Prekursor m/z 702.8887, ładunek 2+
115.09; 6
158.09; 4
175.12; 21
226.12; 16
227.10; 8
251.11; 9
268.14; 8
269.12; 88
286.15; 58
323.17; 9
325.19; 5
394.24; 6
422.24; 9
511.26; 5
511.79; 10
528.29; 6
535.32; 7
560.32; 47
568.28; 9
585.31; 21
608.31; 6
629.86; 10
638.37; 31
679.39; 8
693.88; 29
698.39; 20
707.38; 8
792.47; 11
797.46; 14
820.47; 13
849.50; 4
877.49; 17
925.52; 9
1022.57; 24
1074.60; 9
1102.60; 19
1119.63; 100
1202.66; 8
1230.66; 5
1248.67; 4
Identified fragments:
* 175.12 = y(1) +R
* 528.29 = y(4) +PQQ
* 585.31 = y(5) +G
* 698.39 = y(6) +L
* 797.46 = y(7) +V
* 925.52 = y(8) +Q
* 1022.57 = y(9) +P
* 511.79 = y(9)²⁺
* 1119.63 = y(10) +P
* 560.32 = y(10)²⁺
* 638.37 = y(11)²⁺ +R
* 286.15 = b(2) +ER
* 608.31 = b(5) +PPQ
* 707.38 = b(6) +V
* 820.47 = b(7) +L
* 877.49 = b(8) +G
* 1102.60 = b(10) +PQ
* 1230.66 = b(11) +Q
* 158.09 = y(1)-NH3
* 511.26 = y(4)-NH3
* 568.28 = y(5)-NH3
* 629.86 = y(11)-NH3²⁺
* 268.14 = b(2)-H2O
* 269.12 = b(2)-NH3
* 679.39 = a(6)
* 792.47 = a(7)
* 1074.60 = a(10)
* 1202.66 = a(11)
* 693.88 = precursor-H2O²⁺
* 226.12 = int. PQ
* 323.17 = int. PPQ
* 325.19 = int. PQV
* 422.24 = int. PPQV
* 535.32 = int. PPQVL
Matches:
1. ERPPQVLGPQQR (confident)
Modifications: none | Calculated mass: 1403.7633 Da | Error: -0.4 ppm | Share of listed intensity explained: 95% | Neutral mass: 1403.763 Da | Stretches of unproven order: P9-Q10

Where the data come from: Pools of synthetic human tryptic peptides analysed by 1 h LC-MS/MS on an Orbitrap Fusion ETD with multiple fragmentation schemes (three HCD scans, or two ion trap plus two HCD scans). Conditions of this sample: run type: standard. MS2 fragmentation method: HCD. No biological sample was used; the peptides were synthesised.